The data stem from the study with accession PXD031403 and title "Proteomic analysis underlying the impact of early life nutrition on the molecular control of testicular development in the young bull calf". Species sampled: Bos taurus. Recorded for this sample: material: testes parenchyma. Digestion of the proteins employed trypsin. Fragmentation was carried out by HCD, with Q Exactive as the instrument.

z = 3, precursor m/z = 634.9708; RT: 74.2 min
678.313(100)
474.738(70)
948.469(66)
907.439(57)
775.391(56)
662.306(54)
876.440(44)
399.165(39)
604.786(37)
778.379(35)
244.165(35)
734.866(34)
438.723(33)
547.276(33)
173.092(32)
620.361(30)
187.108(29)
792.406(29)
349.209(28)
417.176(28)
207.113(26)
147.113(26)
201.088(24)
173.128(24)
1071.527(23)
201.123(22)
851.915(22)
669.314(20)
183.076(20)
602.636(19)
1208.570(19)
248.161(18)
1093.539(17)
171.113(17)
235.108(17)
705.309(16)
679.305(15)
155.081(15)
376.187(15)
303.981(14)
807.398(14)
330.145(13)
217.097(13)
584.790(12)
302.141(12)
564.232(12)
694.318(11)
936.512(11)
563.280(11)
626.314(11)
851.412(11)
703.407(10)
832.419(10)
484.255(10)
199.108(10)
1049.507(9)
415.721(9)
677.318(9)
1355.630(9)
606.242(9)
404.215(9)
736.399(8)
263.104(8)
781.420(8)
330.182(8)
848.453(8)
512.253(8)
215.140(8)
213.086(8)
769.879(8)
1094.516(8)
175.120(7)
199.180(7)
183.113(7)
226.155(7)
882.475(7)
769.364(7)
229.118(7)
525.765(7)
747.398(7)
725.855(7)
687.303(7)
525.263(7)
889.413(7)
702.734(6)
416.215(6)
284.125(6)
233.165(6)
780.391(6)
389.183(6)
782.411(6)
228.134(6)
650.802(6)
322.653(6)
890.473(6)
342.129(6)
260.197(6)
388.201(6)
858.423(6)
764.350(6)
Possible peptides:
#1 EAFSLFDK(+58.01)DGDGTITTK | more likely than not, 75%
#2 none of these | less likely, 25%
Observed mass: 1901.891 Da
Assigned peaks: 147.113: y1 +K; 248.161: y2 +T; 349.209: y3 +T; 620.361: y6 +GTI; 792.406: y8 +GD; 907.439: y9 +D; 1093.539: y10 +K(+58.01); 547.276: y10(2+); 1208.570: y11 +D; 604.786: y11(2+); 1355.630: y12 +F; 678.313: y12(2+); 734.866: y13(2+) +L; 778.379: y14(2+) +S; 851.915: y15(2+) +F; 201.088: b2 +EA; 775.391: y8-17; 388.201: y8-17(2+); 669.314: y12-18(2+); 725.855: y13-18(2+); 769.364: y14-18(2+); 183.076: b2-18; 330.145: b3-18; 417.176: b4-18; 173.092: a2; 173.128: internal-SL-28; 183.113: internal-SL-18; 201.123: internal-SL; 207.113: internal-FS-28; 215.140: internal-TI; 217.097: internal-FS-18; 235.108: internal-FS; 263.104: internal-FD; 376.187: internal-LFD; 564.232: internal-FDK(+58.01)D